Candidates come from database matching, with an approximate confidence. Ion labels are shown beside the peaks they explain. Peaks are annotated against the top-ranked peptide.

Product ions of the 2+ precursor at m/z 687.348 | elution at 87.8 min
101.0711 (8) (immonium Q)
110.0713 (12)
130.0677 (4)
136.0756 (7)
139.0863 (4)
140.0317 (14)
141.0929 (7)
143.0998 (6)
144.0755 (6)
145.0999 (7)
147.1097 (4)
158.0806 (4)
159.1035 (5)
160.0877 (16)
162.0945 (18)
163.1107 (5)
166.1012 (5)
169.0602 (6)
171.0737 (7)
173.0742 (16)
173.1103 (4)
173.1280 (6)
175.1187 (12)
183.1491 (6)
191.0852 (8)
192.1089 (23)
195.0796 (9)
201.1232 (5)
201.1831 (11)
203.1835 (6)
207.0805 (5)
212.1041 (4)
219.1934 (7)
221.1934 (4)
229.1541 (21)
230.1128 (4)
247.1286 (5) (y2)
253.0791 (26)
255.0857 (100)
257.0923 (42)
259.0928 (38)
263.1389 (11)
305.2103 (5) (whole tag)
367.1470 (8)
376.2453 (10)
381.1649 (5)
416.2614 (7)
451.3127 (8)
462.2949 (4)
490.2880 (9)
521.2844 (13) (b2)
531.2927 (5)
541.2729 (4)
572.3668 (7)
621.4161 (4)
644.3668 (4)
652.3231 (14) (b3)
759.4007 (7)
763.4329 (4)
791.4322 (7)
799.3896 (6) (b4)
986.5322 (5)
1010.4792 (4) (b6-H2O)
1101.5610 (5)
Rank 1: [iTRAQ8plex]-TDMFQTVDL (35%)
Observed mass: 1372.681 Da

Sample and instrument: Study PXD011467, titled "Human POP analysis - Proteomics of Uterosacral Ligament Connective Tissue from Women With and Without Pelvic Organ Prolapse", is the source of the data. Sample species: Homo sapiens. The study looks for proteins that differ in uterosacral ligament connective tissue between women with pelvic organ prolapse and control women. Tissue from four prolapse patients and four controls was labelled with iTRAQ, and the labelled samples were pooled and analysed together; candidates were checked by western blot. Conditions of this sample: material: uterosacral ligament connective tissue. Protease: trypsin. Acquisition was done on Q Exactive.